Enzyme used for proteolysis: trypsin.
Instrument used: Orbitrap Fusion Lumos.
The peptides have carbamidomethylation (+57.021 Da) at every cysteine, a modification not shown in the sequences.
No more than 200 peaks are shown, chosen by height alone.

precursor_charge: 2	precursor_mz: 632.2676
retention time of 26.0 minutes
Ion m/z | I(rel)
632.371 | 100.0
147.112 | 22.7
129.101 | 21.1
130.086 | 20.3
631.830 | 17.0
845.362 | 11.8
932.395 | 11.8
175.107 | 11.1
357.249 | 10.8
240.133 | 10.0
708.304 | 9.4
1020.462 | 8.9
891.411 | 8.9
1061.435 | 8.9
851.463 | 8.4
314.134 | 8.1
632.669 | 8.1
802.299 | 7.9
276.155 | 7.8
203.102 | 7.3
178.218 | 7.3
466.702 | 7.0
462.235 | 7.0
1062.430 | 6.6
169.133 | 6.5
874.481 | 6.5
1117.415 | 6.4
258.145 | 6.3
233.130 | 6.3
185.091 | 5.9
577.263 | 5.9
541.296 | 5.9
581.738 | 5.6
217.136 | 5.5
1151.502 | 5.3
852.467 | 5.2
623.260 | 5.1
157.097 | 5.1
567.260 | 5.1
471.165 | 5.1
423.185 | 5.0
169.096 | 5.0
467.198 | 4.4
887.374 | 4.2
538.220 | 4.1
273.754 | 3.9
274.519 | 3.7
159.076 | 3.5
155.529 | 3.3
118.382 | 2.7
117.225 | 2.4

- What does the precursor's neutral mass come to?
  (m/z − 1.00728) × 2 = 1262.521 Da.

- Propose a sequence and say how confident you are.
  TTESHMDWEK
Certainty: very strong, 99%

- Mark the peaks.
  129.101  y1-18
130.086  y1-17
147.112  y1
175.107  a2
185.091  b2-18
203.102  b2
258.145  y2-18
276.155  y2
314.134  b3-18
423.185  y6(2+)
462.235  y3
466.702  y7(2+)
471.165  int. SHMD
538.220  b5-18
577.263  y4
581.738  y9(2+)
623.260  precursor-18(2+)
708.304  y5
802.299  b7
845.362  y6
932.395  y7
1061.435  y8
1062.430  y8+i
1117.415  b9